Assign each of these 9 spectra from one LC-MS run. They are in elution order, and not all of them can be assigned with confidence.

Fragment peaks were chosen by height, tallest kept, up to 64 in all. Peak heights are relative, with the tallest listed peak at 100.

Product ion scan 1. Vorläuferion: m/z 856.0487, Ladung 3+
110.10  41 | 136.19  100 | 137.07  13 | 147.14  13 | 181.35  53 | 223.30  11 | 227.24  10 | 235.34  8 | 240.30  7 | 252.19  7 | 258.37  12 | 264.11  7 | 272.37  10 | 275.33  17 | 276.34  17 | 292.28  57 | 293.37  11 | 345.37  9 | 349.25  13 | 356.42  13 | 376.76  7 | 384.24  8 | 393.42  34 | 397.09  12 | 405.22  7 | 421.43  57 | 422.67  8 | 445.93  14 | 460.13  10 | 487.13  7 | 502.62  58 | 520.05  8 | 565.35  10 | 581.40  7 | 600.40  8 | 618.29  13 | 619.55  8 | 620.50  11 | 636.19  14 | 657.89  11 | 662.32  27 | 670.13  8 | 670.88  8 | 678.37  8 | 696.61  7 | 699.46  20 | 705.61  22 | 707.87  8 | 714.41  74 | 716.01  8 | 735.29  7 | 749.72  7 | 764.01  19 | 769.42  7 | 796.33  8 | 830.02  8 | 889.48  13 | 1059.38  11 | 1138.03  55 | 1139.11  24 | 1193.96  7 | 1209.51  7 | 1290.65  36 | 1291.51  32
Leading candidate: YQGTDC[+57.0215]ALMVSAN[+0.9840]QHPATTC[+57.0215]SPR
How sure: 0.60
Other candidates: YQGTDC[+57.0215]ALMVSANQ[+0.9840]HPATTC[+57.0215]SPR (0.35)
Assignments (first sequence):
110.10  41 imm(H) | 136.19  100 imm(Y) | 137.07  13 ? | 147.14  13 ? | 181.35  53 ? | 223.30  11 ? | 227.24  10 ? | 235.34  8 ? | 240.30  7 ? | 252.19  7 ? | 258.37  12 ? | 264.11  7 a2 | 272.37  10 y2 | 275.33  17 ? | 276.34  17 ? | 292.28  57 b2 | 293.37  11 ? | 345.37  9 ? | 349.25  13 b3 | 356.42  13 ? | 376.76  7 ? | 384.24  8 ? | 393.42  34 ? | 397.09  12 y7++ | 405.22  7 ? | 421.43  57 ? | 422.67  8 ? | 445.93  14 ? | 460.13  10 ? | 487.13  7 ? | 502.62  58 ? | 520.05  8 ? | 565.35  10 b5 | 581.40  7 ? | 600.40  8 ? | 618.29  13 ? | 619.55  8 ? | 620.50  11 y5 | 636.19  14 ? | 657.89  11 ? | 662.32  27 ? | 670.13  8 ? | 670.88  8 ? | 678.37  8 ? | 696.61  7 ? | 699.46  20 ? | 705.61  22 y13-H2O++ | 707.87  8 ? | 714.41  74 y13++ | 716.01  8 ? | 735.29  7 ? | 749.72  7 ? | 764.01  19 y14++ | 769.42  7 ? | 796.33  8 b7 | 830.02  8 ? | 889.48  13 y8 | 1059.38  11 y19++ | 1138.03  55 y21++ | 1139.11  24 ? | 1193.96  7 ? | 1209.51  7 b11-NH3 | 1290.65  36 ? | 1291.51  32 ?

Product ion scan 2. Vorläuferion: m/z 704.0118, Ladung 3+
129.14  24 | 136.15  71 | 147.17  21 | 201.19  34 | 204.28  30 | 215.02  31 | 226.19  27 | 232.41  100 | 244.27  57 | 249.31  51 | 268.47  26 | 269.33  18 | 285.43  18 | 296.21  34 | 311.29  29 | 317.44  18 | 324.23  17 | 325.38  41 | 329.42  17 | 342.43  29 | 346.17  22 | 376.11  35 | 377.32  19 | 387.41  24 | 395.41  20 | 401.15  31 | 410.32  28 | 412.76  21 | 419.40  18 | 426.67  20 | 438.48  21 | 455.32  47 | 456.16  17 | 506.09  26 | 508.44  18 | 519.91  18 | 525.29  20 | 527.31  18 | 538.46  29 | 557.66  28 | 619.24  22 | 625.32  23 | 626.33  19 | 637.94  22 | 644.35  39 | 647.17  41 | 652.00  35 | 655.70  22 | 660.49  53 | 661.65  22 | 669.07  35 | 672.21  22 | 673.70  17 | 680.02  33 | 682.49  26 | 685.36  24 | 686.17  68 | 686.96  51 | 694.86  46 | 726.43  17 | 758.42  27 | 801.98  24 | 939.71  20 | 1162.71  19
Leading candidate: AC[+57.0215]YLSINPQKDEALETEK as its M+1 isotope
How sure: 0.60
Other candidates: AC[+57.0215]YLSIN[+0.9840]PQKDEALETEK (0.25); anything else (0.15)
Assignments (first sequence):
129.14  24 y1-H2O | 136.15  71 imm(Y) | 147.17  21 y1 | 201.19  34 ? | 204.28  30 ? | 215.02  31 ? | 226.19  27 ? | 232.41  100 ? | 244.27  57 ? | 249.31  51 ? | 268.47  26 ? | 269.33  18 ? | 285.43  18 ? | 296.21  34 ? | 311.29  29 ? | 317.44  18 ? | 324.23  17 ? | 325.38  41 ? | 329.42  17 ? | 342.43  29 ? | 346.17  22 ? | 376.11  35 ? | 377.32  19 ? | 387.41  24 ? | 395.41  20 ? | 401.15  31 ? | 410.32  28 y7++ | 412.76  21 ? | 419.40  18 ? | 426.67  20 ? | 438.48  21 ? | 455.32  47 ? | 456.16  17 ? | 506.09  26 ? | 508.44  18 ? | 519.91  18 ? | 525.29  20 ? | 527.31  18 ? | 538.46  29 ? | 557.66  28 ? | 619.24  22 y5 | 625.32  23 ? | 626.33  19 ? | 637.94  22 ? | 644.35  39 y11++ | 647.17  41 ? | 652.00  35 ? | 655.70  22 ? | 660.49  53 ? | 661.65  22 ? | 669.07  35 ? | 672.21  22 ? | 673.70  17 ? | 680.02  33 y17+++ | 682.49  26 ? | 685.36  24 ? | 686.17  68 ? | 686.96  51 ? | 694.86  46 ? | 726.43  17 ? | 758.42  27 ? | 801.98  24 ? | 939.71  20 y16++ | 1162.71  19 ?

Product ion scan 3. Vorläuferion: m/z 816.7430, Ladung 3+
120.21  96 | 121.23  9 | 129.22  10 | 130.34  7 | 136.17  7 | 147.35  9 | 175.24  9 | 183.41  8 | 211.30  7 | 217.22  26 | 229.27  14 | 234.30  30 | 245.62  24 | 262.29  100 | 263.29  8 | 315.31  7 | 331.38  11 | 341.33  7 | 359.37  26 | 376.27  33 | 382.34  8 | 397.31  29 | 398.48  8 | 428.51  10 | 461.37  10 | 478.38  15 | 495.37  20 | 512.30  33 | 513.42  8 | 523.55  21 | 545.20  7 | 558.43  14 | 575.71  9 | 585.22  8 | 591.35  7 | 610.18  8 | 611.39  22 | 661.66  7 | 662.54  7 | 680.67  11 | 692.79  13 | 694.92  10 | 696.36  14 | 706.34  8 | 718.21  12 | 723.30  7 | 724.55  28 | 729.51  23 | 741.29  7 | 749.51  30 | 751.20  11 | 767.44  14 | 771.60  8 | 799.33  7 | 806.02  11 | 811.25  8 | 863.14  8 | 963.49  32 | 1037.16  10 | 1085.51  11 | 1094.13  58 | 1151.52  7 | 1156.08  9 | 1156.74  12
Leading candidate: FNNFSLNLNTNHGHILVDYSK as its M+1 isotope
How sure: 0.25
Other candidates: FNNFSLN[+0.9840]LNTNHGHILVDYSK (0.25); FNNFSLNLNTN[+0.9840]HGHILVDYSK (0.25); FNNFSLNLN[+0.9840]TNHGHILVDYSK (0.10); anything else (0.15)
Assignments (first sequence):
120.21  96 imm(F) | 121.23  9 ? | 129.22  10 y1-H2O | 130.34  7 ? | 136.17  7 imm(Y) | 147.35  9 y1 | 175.24  9 ? | 183.41  8 ? | 211.30  7 ? | 217.22  26 y2-NH3 | 229.27  14 ? | 234.30  30 y2 | 245.62  24 ? | 262.29  100 b2 | 263.29  8 ? | 315.31  7 ? | 331.38  11 ? | 341.33  7 ? | 359.37  26 ? | 376.27  33 b3 | 382.34  8 ? | 397.31  29 y3 | 398.48  8 y3 isotope | 428.51  10 y11+++ | 461.37  10 ? | 478.38  15 ? | 495.37  20 y4-NH3 or a4 | 512.30  33 y4 | 513.42  8 y4 isotope | 523.55  21 ? | 545.20  7 ? | 558.43  14 ? | 575.71  9 ? | 585.22  8 y10++ | 591.35  7 ? | 610.18  8 ? | 611.39  22 y5 | 661.66  7 ? | 662.54  7 ? | 680.67  11 ? | 692.79  13 y12++ | 694.92  10 ? | 696.36  14 ? | 706.34  8 ? | 718.21  12 ? | 723.30  7 ? | 724.55  28 y6 | 729.51  23 ? | 741.29  7 ? | 749.51  30 y13++ | 751.20  11 ? | 767.44  14 ? | 771.60  8 ? | 799.33  7 ? | 806.02  11 b14++ or y14++ | 811.25  8 ? | 863.14  8 y15++ | 963.49  32 y17++ | 1037.16  10 ? | 1085.51  11 ? | 1094.13  58 ? | 1151.52  7 ? | 1156.08  9 ? | 1156.74  12 ?

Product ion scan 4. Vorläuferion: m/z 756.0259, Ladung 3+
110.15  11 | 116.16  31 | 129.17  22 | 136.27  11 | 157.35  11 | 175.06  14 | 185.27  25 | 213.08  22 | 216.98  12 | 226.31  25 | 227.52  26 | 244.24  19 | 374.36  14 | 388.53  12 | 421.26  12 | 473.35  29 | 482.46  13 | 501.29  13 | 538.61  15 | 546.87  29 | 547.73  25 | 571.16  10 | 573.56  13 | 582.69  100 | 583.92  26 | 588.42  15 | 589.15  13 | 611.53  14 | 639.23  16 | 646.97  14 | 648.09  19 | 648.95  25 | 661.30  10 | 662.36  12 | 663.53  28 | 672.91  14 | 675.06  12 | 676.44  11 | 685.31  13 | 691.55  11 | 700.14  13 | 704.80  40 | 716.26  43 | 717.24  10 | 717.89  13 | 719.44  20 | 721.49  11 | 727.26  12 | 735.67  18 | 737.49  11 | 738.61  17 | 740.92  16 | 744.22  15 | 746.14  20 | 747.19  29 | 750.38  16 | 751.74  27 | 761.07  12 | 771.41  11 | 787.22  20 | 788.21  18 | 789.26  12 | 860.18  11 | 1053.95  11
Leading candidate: ADRDESSPYAAMLAAQDVAQR as its M+1 isotope
How sure: 0.80
Other candidates: ADRDESSPYAAMLAAQ[+0.9840]DVAQR (0.05)
Assignments (first sequence):
110.15  11 ? | 116.16  31 ? | 129.17  22 ? | 136.27  11 ? | 157.35  11 ? | 175.06  14 y1 | 185.27  25 ? | 213.08  22 ? | 216.98  12 ? | 226.31  25 ? | 227.52  26 ? | 244.24  19 ? | 374.36  14 ? | 388.53  12 ? | 421.26  12 ? | 473.35  29 y4 | 482.46  13 ? | 501.29  13 ? | 538.61  15 ? | 546.87  29 b10++ | 547.73  25 ? | 571.16  10 y5-NH3 | 573.56  13 ? | 582.69  100 b11++ | 583.92  26 ? | 588.42  15 y5 | 589.15  13 ? | 611.53  14 ? | 639.23  16 ? | 646.97  14 ? | 648.09  19 b12++ | 648.95  25 ? | 661.30  10 ? | 662.36  12 ? | 663.53  28 ? | 672.91  14 ? | 675.06  12 ? | 676.44  11 ? | 685.31  13 ? | 691.55  11 ? | 700.14  13 ? | 704.80  40 y13++ or b13++ | 716.26  43 y6 | 717.24  10 y6 isotope | 717.89  13 ? | 719.44  20 ? | 721.49  11 ? | 727.26  12 ? | 735.67  18 ? | 737.49  11 ? | 738.61  17 ? | 740.92  16 ? | 744.22  15 ? | 746.14  20 ? | 747.19  29 ? | 750.38  16 ? | 751.74  27 ? | 761.07  12 b7 | 771.41  11 ? | 787.22  20 y7 | 788.21  18 ? | 789.26  12 ? | 860.18  11 ? | 1053.95  11 ?

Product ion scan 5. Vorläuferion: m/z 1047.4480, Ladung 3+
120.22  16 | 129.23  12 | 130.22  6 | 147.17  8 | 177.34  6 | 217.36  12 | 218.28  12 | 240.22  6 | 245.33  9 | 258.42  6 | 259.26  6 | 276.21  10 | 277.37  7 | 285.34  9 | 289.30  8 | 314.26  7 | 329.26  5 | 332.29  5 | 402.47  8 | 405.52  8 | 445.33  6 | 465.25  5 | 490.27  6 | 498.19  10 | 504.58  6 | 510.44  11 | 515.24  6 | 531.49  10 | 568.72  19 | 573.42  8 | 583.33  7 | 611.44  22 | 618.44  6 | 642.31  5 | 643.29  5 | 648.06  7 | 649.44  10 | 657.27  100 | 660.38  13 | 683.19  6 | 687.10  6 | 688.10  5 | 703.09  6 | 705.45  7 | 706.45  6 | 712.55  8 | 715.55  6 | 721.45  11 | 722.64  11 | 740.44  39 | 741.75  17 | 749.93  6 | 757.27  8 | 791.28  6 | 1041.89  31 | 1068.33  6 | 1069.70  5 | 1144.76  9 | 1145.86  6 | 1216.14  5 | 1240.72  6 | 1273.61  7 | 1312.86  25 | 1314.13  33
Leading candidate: C[+57.0215]KLEEMGFQ[+0.9840]DSDGDSQPFSLQETYEAK
How sure: 0.40
Other candidates: C[+57.0215]KLEEMGFQDSDGDSQ[+0.9840]PFSLQETYEAK (0.25); C[+57.0215]KLEEMGFQDSDGDSQPFSLQ[+0.9840]ETYEAK (0.15); C[+57.0215]KLEEMGFQDSDGDSQPFSLQETYEAK as its M+1 isotope (0.10)
Assignments (first sequence):
120.22  16 imm(F) | 129.23  12 y1-H2O | 130.22  6 ? | 147.17  8 y1 | 177.34  6 ? | 217.36  12 ? | 218.28  12 y2 | 240.22  6 ? | 245.33  9 ? | 258.42  6 ? | 259.26  6 ? | 276.21  10 ? | 277.37  7 ? | 285.34  9 ? | 289.30  8 b2 | 314.26  7 ? | 329.26  5 y3-H2O | 332.29  5 ? | 402.47  8 b3 | 405.52  8 ? | 445.33  6 ? | 465.25  5 ? | 490.27  6 ? | 498.19  10 b8++ | 504.58  6 ? | 510.44  11 y4 | 515.24  6 ? | 531.49  10 b4 | 568.72  19 ? | 573.42  8 ? | 583.33  7 ? | 611.44  22 y5 | 618.44  6 ? | 642.31  5 ? | 643.29  5 ? | 648.06  7 ? | 649.44  10 ? | 657.27  100 y11++ | 660.38  13 b5 | 683.19  6 ? | 687.10  6 ? | 688.10  5 ? | 703.09  6 ? | 705.45  7 ? | 706.45  6 ? | 712.55  8 ? | 715.55  6 ? | 721.45  11 ? | 722.64  11 ? | 740.44  39 y6 | 741.75  17 ? | 749.93  6 b13++ | 757.27  8 ? | 791.28  6 ? | 1041.89  31 prec-H2O+++ | 1068.33  6 ? | 1069.70  5 ? | 1144.76  9 ? | 1145.86  6 ? | 1216.14  5 ? | 1240.72  6 ? | 1273.61  7 ? | 1312.86  25 y11 | 1314.13  33 ?

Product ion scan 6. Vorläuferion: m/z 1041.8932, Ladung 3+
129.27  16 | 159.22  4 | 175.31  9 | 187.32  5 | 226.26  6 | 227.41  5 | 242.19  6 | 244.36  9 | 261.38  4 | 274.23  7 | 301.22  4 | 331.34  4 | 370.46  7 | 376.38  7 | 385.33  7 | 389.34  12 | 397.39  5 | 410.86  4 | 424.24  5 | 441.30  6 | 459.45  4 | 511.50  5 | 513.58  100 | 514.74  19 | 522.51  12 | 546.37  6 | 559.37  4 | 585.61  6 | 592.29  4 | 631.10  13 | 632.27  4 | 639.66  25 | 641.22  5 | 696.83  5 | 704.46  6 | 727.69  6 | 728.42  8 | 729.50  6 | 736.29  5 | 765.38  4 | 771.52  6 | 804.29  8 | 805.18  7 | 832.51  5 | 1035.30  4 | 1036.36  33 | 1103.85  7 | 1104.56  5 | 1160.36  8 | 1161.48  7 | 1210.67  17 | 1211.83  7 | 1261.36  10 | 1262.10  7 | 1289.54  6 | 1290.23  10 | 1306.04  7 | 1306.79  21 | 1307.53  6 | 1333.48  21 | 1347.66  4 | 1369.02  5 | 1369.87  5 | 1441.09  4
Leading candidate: KDGSASGTTLLEALDC[+57.0215]ILPPTRPTDKPLR as its M+1 isotope
How sure: 0.55
Other candidates: anything else (0.45)
Assignments:
129.27  16 ? | 159.22  4 ? | 175.31  9 y1 | 187.32  5 ? | 226.26  6 b2-H2O | 227.41  5 ? | 242.19  6 ? | 244.36  9 b2 | 261.38  4 ? | 274.23  7 ? | 301.22  4 b3 | 331.34  4 ? | 370.46  7 ? | 376.38  7 ? | 385.33  7 y3 | 389.34  12 ? | 397.39  5 ? | 410.86  4 ? | 424.24  5 ? | 441.30  6 b5-H2O | 459.45  4 b5 | 511.50  5 ? | 513.58  100 y4 | 514.74  19 y4 isotope | 522.51  12 ? | 546.37  6 b6 | 559.37  4 ? | 585.61  6 ? | 592.29  4 ? | 631.10  13 ? | 632.27  4 ? | 639.66  25 y11++ | 641.22  5 ? | 696.83  5 ? | 704.46  6 b8 | 727.69  6 ? | 728.42  8 ? | 729.50  6 ? | 736.29  5 ? | 765.38  4 ? | 771.52  6 ? | 804.29  8 ? | 805.18  7 ? | 832.51  5 ? | 1035.30  4 ? | 1036.36  33 ? | 1103.85  7 ? | 1104.56  5 ? | 1160.36  8 ? | 1161.48  7 ? | 1210.67  17 y21++ | 1211.83  7 ? | 1261.36  10 ? | 1262.10  7 ? | 1289.54  6 y23++ | 1290.23  10 ? | 1306.04  7 b25++ | 1306.79  21 ? | 1307.53  6 ? | 1333.48  21 ? | 1347.66  4 ? | 1369.02  5 ? | 1369.87  5 b26++ | 1441.09  4 ?

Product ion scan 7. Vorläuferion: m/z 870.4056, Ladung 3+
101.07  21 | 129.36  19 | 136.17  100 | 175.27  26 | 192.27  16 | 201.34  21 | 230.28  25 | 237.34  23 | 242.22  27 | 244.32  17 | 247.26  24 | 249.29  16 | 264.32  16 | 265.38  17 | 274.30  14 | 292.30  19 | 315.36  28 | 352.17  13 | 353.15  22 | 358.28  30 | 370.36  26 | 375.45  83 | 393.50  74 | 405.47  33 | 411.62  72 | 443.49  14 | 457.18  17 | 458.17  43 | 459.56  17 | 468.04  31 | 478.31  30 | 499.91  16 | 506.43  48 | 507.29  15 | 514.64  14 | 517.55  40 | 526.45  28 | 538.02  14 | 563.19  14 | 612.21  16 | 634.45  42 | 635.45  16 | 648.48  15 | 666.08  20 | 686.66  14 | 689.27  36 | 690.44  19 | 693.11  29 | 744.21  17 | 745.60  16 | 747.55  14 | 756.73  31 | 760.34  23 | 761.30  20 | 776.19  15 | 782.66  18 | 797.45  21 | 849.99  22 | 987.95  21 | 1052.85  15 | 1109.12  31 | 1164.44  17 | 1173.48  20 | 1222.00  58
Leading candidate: YTQLQ[+0.9840]YIGEGAYGMVSSAYDHVR
How sure: 0.45
Other candidates: YTQLQYIGEGAYGMVSSAYDHVR as its M+1 isotope (0.45)
Assignments (first sequence):
101.07  21 ? | 129.36  19 ? | 136.17  100 imm(Y) | 175.27  26 y1 | 192.27  16 ? | 201.34  21 ? | 230.28  25 ? | 237.34  23 a2 | 242.22  27 ? | 244.32  17 ? | 247.26  24 b2-H2O | 249.29  16 ? | 264.32  16 ? | 265.38  17 b2 | 274.30  14 y2 | 292.30  19 ? | 315.36  28 ? | 352.17  13 ? | 353.15  22 ? | 358.28  30 ? | 370.36  26 ? | 375.45  83 ? | 393.50  74 b3 or y3-H2O | 405.47  33 ? | 411.62  72 y3 | 443.49  14 ? | 457.18  17 ? | 458.17  43 ? | 459.56  17 ? | 468.04  31 y8++ | 478.31  30 ? | 499.91  16 ? | 506.43  48 b4 | 507.29  15 b4 isotope | 514.64  14 ? | 517.55  40 y9++ | 526.45  28 y4 | 538.02  14 ? | 563.19  14 ? | 612.21  16 ? | 634.45  42 ? | 635.45  16 ? | 648.48  15 ? | 666.08  20 ? | 686.66  14 ? | 689.27  36 y5 | 690.44  19 y5 isotope | 693.11  29 y12++ | 744.21  17 ? | 745.60  16 ? | 747.55  14 ? | 756.73  31 y14++ | 760.34  23 y6 | 761.30  20 ? | 776.19  15 ? | 782.66  18 y21+++ | 797.45  21 ? | 849.99  22 y16++ | 987.95  21 ? | 1052.85  15 y19++ | 1109.12  31 y20++ | 1164.44  17 ? | 1173.48  20 y21++ | 1222.00  58 ?

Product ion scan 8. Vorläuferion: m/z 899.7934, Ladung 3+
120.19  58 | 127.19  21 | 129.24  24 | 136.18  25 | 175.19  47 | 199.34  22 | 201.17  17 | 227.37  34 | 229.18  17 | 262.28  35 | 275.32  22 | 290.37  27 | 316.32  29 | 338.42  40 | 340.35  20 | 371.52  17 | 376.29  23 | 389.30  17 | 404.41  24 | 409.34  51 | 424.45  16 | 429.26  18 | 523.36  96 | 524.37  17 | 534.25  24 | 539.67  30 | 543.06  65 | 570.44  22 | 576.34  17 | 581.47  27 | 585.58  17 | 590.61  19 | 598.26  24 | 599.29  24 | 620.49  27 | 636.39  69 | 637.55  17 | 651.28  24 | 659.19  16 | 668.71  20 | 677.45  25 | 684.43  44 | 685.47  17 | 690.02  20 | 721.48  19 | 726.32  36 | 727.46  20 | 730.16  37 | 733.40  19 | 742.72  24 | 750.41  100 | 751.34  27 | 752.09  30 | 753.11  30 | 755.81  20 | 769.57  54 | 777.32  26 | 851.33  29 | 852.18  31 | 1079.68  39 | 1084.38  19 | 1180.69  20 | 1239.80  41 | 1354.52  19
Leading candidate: KLENLK[+43.0058]SLDLFNC[+57.0215]EVTNLNAYR
How sure: 0.90
Other candidates: n/a
Calculated mass: 2696.3592 Da | Matched intensity: 49% | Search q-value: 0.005 | Order not shown by the fragments: K1-K6, S7-D9, L10-F11, E14-T16
Assignments:
120.19  58 imm(F) | 127.19  21 ? | 129.24  24 ? | 136.18  25 imm(Y) | 175.19  47 y1 | 199.34  22 ? | 201.17  17 ? | 227.37  34 ? | 229.18  17 ? | 262.28  35 y4++ | 275.32  22 ? | 290.37  27 ? | 316.32  29 ? | 338.42  40 y2 | 340.35  20 ? | 371.52  17 ? | 376.29  23 ? | 389.30  17 ? | 404.41  24 ? | 409.34  51 y3 | 424.45  16 ? | 429.26  18 ? | 523.36  96 y4 | 524.37  17 y4 isotope | 534.25  24 ? | 539.67  30 ? | 543.06  65 b9++ | 570.44  22 a5 | 576.34  17 ? | 581.47  27 b5-NH3 | 585.58  17 ? | 590.61  19 ? | 598.26  24 ? | 599.29  24 ? | 620.49  27 y10++ | 636.39  69 y5 | 637.55  17 y5 isotope | 651.28  24 ? | 659.19  16 ? | 668.71  20 ? | 677.45  25 y11++ | 684.43  44 ? | 685.47  17 ? | 690.02  20 ? | 721.48  19 ? | 726.32  36 ? | 727.46  20 ? | 730.16  37 b12++ | 733.40  19 ? | 742.72  24 ? | 750.41  100 y6 | 751.34  27 y6 isotope | 752.09  30 ? | 753.11  30 ? | 755.81  20 ? | 769.57  54 b6 | 777.32  26 ? | 851.33  29 ? | 852.18  31 ? | 1079.68  39 y9 | 1084.38  19 ? | 1180.69  20 b20++ or b10-NH3 | 1239.80  41 y10 | 1354.52  19 ?

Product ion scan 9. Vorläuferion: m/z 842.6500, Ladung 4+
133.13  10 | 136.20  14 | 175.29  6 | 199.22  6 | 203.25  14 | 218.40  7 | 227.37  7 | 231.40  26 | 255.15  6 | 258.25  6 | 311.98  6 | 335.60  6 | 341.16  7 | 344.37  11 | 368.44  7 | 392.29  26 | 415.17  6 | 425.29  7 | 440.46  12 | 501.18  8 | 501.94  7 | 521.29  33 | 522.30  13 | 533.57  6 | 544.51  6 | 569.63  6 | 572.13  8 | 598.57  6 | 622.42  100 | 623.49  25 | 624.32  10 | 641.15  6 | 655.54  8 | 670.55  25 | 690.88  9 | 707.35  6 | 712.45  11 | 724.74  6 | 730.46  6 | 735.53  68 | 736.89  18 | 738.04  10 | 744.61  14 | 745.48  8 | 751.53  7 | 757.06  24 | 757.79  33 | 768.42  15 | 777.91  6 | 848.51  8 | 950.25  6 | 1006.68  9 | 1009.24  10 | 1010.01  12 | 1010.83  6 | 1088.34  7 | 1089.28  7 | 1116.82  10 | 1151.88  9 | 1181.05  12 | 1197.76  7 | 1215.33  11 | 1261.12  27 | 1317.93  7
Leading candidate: AGLPC[+57.0215]QDLEFVQFHPTGIYGAGC[+57.0215]LITEGC[+57.0215]R as its M+1 isotope
How sure: 0.85
Other candidates: anything else (0.15)
Calculated mass: 3365.5631 Da | Matched intensity: 41% | Order not shown by the fragments: A1-Q12, F13-A21, G22-C23, G28-C29
Assignments:
133.13  10 ? | 136.20  14 imm(Y) | 175.29  6 y1 | 199.22  6 ? | 203.25  14 ? | 218.40  7 ? | 227.37  7 ? | 231.40  26 ? | 255.15  6 ? | 258.25  6 ? | 311.98  6 y5++ | 335.60  6 ? | 341.16  7 ? | 344.37  11 ? | 368.44  7 y6++ | 392.29  26 y3 | 415.17  6 ? | 425.29  7 ? | 440.46  12 ? | 501.18  8 ? | 501.94  7 ? | 521.29  33 y4 | 522.30  13 y4 isotope | 533.57  6 y9++ | 544.51  6 ? | 569.63  6 ? | 572.13  8 ? | 598.57  6 ? | 622.42  100 y5 | 623.49  25 y5 isotope | 624.32  10 ? | 641.15  6 ? | 655.54  8 ? | 670.55  25 y18+++ | 690.88  9 ? | 707.35  6 ? | 712.45  11 ? | 724.74  6 ? | 730.46  6 ? | 735.53  68 y6 | 736.89  18 ? | 738.04  10 ? | 744.61  14 ? | 745.48  8 ? | 751.53  7 ? | 757.06  24 ? | 757.79  33 ? | 768.42  15 ? | 777.91  6 ? | 848.51  8 y7 | 950.25  6 ? | 1006.68  9 ? | 1009.24  10 ? | 1010.01  12 ? | 1010.83  6 ? | 1088.34  7 ? | 1089.28  7 ? | 1116.82  10 ? | 1151.88  9 b21++ | 1181.05  12 ? | 1197.76  7 ? | 1215.33  11 ? | 1261.12  27 ? | 1317.93  7 ?

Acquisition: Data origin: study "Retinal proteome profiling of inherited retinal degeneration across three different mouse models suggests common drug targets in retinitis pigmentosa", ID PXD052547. The sample is from Mus musculus. Proteolysis: trypsin. Instrument = Orbitrap Fusion Lumos; fragmentation = HCD. The fragment scans are low resolution (about ±0.5 m/z).